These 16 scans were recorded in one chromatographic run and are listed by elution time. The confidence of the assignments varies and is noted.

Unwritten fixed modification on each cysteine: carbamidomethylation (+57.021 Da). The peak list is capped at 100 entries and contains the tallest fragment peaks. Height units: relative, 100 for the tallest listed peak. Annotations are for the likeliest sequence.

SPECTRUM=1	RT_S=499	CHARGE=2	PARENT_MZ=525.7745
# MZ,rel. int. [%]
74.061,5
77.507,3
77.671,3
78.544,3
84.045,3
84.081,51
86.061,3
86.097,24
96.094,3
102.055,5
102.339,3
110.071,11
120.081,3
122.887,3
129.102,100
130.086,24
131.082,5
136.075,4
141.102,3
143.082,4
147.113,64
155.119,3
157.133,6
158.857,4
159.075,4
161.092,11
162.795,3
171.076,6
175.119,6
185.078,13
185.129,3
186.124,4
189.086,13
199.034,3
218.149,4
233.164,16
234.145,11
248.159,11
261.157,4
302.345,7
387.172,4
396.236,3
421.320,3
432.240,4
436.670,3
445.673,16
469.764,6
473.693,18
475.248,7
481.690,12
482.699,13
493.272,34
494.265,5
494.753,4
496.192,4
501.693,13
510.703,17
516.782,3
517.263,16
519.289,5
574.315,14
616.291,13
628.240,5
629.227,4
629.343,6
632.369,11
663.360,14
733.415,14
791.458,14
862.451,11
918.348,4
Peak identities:
- 147.11: y1
- 248.16: y2
- 519.29: y4
- 632.37: y5
- 733.42: y6
- 862.45: y7
- 475.25: y8^2
- 189.09: b2
- 129.10: y1-18
- 130.09: y1-17
- 171.08: b2-18
- 74.06: a1
- 161.09: a2
- 517.26: precursor-17^2
- 84.05: imm E-18
- 84.08: imm K-17
- 86.10: imm L/I
- 102.06: imm E
Candidate: TSETIDRTK
P(correct): 0.98

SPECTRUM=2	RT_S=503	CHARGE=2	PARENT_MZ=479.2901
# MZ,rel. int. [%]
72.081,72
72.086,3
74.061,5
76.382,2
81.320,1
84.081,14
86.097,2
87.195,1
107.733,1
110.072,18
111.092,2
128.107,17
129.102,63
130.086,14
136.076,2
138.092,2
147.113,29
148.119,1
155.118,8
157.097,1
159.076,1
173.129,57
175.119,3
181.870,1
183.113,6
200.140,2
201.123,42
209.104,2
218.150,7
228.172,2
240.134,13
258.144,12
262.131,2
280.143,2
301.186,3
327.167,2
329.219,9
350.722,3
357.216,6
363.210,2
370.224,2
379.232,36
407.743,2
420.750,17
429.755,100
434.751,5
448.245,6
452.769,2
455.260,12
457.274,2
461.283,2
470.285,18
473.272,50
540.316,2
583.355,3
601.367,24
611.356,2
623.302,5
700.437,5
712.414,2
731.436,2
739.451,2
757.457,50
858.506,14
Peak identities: none made
Candidate: unknown

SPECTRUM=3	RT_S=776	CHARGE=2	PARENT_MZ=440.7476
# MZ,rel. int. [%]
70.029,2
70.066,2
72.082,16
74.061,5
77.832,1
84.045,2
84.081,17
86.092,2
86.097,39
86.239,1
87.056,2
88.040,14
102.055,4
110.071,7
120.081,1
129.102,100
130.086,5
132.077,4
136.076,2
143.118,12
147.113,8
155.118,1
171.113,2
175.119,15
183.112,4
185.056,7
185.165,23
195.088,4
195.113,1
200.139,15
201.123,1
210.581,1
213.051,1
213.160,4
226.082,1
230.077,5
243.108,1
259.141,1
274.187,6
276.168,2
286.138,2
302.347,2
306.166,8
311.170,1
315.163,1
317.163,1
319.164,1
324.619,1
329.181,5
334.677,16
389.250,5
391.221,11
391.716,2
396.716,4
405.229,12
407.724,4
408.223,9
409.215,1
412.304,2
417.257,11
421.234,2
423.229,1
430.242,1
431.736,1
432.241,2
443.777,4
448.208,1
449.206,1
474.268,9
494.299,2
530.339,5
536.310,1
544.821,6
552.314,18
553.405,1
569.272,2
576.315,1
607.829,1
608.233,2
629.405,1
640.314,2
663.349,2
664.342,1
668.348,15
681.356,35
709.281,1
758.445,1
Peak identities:
- 175.12: y1
- 276.17: y2
- 389.25: y3
- 552.31: y4
- 681.36: y5
- 405.23: y6^2
- 200.14: b2
- 329.18: b3
- 259.14: y2-17
- 663.35: y5-18
- 396.72: y6-17^2
- 183.11: b2-17
- 311.17: b3-18
- 74.06: imm T
- 84.05: imm E-18
- 84.08: imm K-17
- 86.10: imm L/I
- 102.06: imm E
- 136.08: imm Y
Candidate: AKEYITR
P(correct): 0.95

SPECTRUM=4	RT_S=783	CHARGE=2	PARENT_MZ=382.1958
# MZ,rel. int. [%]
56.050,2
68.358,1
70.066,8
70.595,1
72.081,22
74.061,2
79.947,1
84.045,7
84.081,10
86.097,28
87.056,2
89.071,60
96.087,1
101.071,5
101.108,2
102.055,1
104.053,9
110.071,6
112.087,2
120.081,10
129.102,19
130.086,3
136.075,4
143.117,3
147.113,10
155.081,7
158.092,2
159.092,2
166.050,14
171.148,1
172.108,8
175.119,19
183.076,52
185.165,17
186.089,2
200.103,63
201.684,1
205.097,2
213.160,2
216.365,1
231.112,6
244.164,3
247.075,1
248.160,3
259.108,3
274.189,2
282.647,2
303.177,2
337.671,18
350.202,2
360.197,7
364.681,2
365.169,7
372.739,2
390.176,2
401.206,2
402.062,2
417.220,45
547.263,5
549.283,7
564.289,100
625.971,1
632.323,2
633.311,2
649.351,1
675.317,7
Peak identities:
- 175.12: y1
- 303.18: y2
- 360.20: y3
- 417.22: y4
- 564.29: y5
- 282.65: y5^2
- 200.10: b2
- 158.09: y1-17
- 547.26: y5-17
- 675.32: y6-17
- 183.08: b2-17
- 172.11: a2
- 186.09: GQ internal
- 205.10: FG internal
- 390.18: QFGG internal
- 84.05: imm Q-17
- 101.07: imm Q
- 112.09: imm R-17
- 120.08: imm F
Candidate: AQFGGQR
P(correct): 0.85

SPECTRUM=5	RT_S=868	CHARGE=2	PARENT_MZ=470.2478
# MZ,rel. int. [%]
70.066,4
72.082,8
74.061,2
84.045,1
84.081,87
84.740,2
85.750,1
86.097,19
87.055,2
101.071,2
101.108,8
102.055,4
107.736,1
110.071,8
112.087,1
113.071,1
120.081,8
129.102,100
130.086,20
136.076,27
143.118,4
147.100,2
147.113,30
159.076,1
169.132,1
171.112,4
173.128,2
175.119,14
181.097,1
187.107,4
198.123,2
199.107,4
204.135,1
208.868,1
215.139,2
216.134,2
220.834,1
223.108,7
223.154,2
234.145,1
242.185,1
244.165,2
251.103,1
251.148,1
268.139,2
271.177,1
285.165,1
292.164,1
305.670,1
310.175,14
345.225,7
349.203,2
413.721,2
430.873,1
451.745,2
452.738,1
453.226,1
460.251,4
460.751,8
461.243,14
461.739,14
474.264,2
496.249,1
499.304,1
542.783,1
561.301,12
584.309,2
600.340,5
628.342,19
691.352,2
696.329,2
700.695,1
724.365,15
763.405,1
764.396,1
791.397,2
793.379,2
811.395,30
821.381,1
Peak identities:
- 175.12: y1
- 345.23: y3
- 474.26: y4
- 561.30: y5
- 724.37: y6
- 811.40: y7
- 216.13: b2
- 271.18: y2-17
- 793.38: y7-18
- 198.12: b2-18
- 199.11: b2-17
- 101.11: a1
- 461.24: precursor-18^2
- 461.74: precursor-17^2
- 84.05: imm E-18
- 84.08: imm K-17
- 86.10: imm L/I
- 102.06: imm E
- 112.09: imm R-17
- 136.08: imm Y
Candidate: KSYSEGLR
P(correct): 0.95

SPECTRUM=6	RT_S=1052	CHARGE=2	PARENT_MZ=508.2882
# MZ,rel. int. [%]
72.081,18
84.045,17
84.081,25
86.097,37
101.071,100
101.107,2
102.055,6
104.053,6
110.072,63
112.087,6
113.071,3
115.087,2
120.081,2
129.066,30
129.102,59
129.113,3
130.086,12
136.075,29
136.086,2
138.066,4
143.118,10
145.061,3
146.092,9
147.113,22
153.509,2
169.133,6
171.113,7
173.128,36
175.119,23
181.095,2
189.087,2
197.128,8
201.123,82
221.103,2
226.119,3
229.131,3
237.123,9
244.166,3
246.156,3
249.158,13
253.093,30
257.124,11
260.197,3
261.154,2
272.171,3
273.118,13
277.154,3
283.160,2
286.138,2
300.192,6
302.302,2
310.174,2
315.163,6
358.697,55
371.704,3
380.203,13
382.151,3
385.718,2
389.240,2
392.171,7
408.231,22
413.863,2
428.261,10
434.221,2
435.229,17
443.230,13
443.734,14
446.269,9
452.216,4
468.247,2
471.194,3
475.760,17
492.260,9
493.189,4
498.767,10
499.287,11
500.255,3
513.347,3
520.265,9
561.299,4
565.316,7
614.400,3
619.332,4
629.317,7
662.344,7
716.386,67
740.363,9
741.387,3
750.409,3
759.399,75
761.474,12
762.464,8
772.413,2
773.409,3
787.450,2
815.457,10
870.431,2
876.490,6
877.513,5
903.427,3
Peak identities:
- 175.12: y1
- 392.17: y3
- 520.27: y4
- 619.33: y5
- 310.17: y5^2
- 716.39: y6
- 358.70: y6^2
- 815.46: y7
- 408.23: y7^2
- 201.12: b2
- 300.19: b3
- 173.13: a2
- 499.29: precursor-18^2
- 72.08: imm V
- 84.08: imm K-17
- 101.11: imm K
- 112.09: imm R-17
- 129.11: imm R
Candidate: TVVPVKGCR
P(correct): 0.80

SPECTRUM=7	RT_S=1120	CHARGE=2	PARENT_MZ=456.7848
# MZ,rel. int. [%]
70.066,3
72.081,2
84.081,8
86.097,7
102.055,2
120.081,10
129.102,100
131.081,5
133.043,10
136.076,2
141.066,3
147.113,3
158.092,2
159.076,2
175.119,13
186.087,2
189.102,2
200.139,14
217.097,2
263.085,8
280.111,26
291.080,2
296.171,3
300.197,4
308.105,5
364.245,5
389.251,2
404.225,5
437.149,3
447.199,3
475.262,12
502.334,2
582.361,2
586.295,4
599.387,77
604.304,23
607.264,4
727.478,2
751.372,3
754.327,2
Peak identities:
- 175.12: y1
- 389.25: y3
- 502.33: y4
- 599.39: y5
- 300.20: y5^2
- 727.48: y6
- 364.25: y6^2
- 186.09: b3
- 582.36: y5-17
- 296.17: b4-18
- 158.09: a3
- 70.07: imm P
- 84.08: imm K-17
- 86.10: imm L/I
Candidate: GGAKPITIR
P(correct): 0.90

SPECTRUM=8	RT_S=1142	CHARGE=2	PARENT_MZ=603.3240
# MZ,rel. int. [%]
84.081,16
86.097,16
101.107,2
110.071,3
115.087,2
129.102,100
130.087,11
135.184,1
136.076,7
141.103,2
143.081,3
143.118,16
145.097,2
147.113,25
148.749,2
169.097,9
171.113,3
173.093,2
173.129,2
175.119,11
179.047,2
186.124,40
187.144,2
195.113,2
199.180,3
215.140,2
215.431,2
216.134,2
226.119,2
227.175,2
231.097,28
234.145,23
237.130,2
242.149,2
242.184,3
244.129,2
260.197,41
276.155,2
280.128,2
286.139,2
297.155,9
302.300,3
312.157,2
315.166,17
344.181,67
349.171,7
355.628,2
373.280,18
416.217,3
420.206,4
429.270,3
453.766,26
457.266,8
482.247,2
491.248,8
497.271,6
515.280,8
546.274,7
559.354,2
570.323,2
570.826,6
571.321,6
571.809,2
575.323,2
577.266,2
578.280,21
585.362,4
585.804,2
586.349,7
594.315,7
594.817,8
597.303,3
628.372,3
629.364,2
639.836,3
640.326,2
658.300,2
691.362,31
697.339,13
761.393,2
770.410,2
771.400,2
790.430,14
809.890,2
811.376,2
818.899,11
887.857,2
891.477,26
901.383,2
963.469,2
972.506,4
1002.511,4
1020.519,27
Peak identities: none made
Candidate: no reliable match

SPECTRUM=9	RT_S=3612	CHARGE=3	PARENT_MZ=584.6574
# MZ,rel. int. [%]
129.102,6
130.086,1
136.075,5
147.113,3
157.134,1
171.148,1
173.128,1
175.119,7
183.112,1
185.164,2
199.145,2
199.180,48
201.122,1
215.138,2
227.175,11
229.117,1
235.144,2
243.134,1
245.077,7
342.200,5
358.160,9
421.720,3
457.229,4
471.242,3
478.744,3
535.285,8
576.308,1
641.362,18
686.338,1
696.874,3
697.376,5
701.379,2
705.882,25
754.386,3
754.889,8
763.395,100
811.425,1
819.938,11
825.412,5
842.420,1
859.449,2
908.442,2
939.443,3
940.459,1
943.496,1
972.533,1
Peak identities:
- 175.12: y1
- 421.72: y6^2
- 478.74: y7^2
- 535.29: y8^2
- 641.36: y10^2
- 705.88: y11^2
- 763.40: y12^2
- 819.94: y13^2
- 227.18: b2
- 342.20: b3
- 471.24: b4
- 825.41: y6-17
- 939.44: y7-17
- 576.31: y9-17^2
- 696.87: y11-18^2
- 697.38: y11-17^2
- 754.39: y12-18^2
- 754.89: y12-17^2
- 811.43: y13-17^2
- 199.18: a2
- 201.12: ID-28 internal
- 215.14: EI-28 internal
- 229.12: ID internal
- 243.13: EI internal
- 245.08: DE internal
- 358.16: IDE internal
- 457.23: DEIV internal
- 136.08: imm Y
Candidate: LIDEIVINPHYNRR
P(correct): 0.95

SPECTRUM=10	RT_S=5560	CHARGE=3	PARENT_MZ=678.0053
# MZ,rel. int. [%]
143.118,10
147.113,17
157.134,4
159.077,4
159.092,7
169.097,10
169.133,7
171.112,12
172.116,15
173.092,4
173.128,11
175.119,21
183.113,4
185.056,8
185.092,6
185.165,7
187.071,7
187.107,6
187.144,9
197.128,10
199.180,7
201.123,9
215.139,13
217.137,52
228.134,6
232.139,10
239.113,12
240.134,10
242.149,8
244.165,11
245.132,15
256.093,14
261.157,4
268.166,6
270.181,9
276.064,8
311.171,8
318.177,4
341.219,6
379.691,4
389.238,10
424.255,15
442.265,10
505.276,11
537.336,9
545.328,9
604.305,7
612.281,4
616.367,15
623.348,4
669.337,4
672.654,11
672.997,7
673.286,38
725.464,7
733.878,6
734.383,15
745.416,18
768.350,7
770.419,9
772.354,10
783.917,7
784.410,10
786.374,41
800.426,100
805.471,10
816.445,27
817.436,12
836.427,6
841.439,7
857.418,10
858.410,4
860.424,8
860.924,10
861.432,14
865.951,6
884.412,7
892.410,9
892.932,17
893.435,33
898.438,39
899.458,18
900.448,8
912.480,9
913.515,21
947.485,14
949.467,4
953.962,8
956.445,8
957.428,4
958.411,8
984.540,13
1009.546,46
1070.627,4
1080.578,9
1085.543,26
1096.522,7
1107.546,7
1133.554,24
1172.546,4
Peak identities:
- 147.11: y1
- 389.24: y3
- 545.33: y5
- 616.37: y6
- 745.42: y7
- 816.45: y8
- 947.49: y9
- 1133.55: y11
- 673.29: b6
- 786.37: b7
- 899.46: b8
- 228.13: AGV internal
- 270.18: GVL internal
- 341.22: AGVL internal
Candidate: TREGNDLIGEMAEAGVLEK
P(correct): 0.99

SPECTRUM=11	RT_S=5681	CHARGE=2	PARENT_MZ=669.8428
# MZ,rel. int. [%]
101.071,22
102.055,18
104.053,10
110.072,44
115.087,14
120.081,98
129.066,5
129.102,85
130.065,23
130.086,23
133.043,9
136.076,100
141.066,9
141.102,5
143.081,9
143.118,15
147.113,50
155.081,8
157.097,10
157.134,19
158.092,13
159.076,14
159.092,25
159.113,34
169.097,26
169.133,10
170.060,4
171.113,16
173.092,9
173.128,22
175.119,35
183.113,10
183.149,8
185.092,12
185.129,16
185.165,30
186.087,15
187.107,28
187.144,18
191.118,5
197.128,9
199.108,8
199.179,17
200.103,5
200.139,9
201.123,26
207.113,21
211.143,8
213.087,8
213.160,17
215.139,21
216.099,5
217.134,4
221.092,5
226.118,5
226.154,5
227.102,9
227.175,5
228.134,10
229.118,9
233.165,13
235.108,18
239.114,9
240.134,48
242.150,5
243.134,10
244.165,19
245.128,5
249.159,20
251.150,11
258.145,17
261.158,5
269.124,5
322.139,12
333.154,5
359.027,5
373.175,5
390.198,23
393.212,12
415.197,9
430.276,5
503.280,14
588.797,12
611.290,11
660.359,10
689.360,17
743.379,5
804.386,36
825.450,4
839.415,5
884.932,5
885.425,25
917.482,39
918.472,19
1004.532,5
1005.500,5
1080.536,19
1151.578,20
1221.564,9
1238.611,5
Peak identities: none made
Candidate: no confident match

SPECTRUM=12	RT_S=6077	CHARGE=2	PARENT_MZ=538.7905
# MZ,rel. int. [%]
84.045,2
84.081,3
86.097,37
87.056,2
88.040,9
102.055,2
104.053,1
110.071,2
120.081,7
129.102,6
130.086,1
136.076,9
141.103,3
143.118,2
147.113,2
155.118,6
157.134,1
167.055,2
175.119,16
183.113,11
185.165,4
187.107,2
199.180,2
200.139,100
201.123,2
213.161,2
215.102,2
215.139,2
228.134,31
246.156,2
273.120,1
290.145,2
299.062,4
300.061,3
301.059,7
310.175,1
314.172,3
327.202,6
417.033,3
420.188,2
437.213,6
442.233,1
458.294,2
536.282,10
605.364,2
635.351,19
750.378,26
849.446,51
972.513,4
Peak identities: none made
Candidate: none found

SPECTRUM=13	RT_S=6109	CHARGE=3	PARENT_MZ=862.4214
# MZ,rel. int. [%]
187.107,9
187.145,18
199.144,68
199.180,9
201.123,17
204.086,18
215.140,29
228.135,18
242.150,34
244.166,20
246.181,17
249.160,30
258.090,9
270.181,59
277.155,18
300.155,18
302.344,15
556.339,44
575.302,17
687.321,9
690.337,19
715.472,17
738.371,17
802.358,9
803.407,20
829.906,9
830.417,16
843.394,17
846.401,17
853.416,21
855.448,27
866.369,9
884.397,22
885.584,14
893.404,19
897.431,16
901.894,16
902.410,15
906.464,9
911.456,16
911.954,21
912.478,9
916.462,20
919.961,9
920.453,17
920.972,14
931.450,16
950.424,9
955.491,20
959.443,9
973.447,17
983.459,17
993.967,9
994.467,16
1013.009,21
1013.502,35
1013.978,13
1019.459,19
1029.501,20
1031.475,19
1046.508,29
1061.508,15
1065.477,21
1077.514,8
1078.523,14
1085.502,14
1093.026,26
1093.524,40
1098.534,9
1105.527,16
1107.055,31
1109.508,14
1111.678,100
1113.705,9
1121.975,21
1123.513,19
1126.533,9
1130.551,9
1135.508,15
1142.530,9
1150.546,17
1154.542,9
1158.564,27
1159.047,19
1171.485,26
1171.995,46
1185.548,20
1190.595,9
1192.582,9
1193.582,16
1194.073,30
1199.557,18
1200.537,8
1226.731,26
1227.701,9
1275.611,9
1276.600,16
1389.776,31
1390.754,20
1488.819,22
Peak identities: none made
Candidate: unidentified

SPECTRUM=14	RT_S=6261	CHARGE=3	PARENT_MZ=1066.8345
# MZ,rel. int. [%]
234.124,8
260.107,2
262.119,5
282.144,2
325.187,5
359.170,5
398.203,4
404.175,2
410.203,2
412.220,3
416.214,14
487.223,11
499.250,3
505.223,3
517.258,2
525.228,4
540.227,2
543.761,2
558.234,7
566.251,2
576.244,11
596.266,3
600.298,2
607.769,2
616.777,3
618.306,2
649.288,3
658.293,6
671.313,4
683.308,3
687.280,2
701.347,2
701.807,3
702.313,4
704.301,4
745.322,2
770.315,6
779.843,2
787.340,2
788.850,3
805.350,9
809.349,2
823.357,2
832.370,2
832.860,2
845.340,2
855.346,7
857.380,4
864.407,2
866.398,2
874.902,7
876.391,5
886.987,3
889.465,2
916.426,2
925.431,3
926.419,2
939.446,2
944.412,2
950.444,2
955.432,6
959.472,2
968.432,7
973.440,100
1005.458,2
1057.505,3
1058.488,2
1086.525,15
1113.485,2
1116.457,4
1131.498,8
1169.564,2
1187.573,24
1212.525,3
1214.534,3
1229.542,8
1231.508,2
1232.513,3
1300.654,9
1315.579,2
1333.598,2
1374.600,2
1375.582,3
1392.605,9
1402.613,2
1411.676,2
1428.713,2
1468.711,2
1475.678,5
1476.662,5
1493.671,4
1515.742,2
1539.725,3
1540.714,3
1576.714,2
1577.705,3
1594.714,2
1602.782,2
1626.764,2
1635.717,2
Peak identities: none made
Candidate: not identified

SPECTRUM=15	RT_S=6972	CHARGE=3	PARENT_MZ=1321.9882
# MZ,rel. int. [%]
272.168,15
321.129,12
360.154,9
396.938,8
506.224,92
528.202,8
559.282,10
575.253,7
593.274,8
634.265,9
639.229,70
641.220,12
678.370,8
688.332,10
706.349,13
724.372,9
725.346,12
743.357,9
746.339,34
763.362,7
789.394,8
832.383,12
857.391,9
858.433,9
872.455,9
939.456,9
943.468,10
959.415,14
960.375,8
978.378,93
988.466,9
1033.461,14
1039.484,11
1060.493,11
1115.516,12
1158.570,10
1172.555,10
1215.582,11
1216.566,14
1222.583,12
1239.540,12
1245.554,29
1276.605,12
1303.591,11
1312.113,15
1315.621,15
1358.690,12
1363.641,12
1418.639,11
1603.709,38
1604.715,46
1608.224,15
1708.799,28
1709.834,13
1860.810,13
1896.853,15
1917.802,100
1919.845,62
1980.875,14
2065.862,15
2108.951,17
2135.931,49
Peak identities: none made
Candidate: no reliable match

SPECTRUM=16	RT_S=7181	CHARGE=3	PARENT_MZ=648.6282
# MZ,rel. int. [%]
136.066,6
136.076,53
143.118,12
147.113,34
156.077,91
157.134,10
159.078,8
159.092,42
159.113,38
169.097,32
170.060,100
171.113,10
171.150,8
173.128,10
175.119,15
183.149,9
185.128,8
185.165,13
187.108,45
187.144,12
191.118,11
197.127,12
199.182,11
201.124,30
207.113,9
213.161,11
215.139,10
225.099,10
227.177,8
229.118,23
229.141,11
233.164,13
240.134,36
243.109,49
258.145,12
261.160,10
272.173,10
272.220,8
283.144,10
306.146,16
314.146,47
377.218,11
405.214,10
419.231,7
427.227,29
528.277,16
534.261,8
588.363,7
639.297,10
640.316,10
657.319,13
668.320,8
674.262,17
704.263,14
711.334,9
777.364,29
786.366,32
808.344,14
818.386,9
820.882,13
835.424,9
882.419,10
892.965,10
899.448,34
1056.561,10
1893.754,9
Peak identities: none made
Candidate: not identified

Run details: Digestion was done with trypsin.